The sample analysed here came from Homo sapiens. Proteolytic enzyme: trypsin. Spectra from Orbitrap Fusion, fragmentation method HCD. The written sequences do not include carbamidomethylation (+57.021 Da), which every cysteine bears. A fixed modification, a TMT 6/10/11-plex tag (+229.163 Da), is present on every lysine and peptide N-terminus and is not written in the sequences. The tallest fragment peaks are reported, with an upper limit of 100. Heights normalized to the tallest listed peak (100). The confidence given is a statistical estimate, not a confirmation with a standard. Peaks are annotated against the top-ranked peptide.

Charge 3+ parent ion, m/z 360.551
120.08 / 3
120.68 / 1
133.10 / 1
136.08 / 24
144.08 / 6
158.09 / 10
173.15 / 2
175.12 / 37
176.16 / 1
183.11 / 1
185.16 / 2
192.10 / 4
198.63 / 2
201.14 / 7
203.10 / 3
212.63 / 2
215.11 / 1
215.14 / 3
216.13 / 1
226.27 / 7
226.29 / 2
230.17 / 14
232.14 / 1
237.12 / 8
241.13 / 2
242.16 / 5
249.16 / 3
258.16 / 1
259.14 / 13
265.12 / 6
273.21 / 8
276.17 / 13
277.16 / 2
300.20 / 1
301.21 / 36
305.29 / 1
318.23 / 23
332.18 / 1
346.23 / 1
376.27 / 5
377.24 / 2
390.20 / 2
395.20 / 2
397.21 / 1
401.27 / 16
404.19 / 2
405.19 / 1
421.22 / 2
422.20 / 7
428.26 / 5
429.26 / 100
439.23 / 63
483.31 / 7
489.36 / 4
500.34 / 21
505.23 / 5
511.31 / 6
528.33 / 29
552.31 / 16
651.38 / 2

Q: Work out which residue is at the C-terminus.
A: Arginine (R).

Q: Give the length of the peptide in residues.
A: 7 amino acid residues.

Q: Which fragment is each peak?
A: {"y1": 175.12, "y2": 276.17, "y3": 439.23, "y4": 552.31, "y5": 651.38, "b1": 301.21, "b2": 429.26, "b3": 528.33, "y1-NH3": 158.09, "y2-H2O": 258.16, "y2-NH3": 259.14, "y3-H2O": 421.22, "y3-NH3": 422.20, "b3-NH3": 511.31, "a1": 273.21, "a2": 401.27, "a3": 500.34, "internal-YT-CO": 237.12, "internal-YT": 265.12, "Y immonium": 136.08, "whole tag": 230.17}

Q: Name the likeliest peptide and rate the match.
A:
  AQVIYTR - 0.99

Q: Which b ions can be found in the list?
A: b1, b2 and b3.

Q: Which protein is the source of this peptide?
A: Small ribosomal subunit protein eS25 (RPS25, P62851), residues 105 to 111.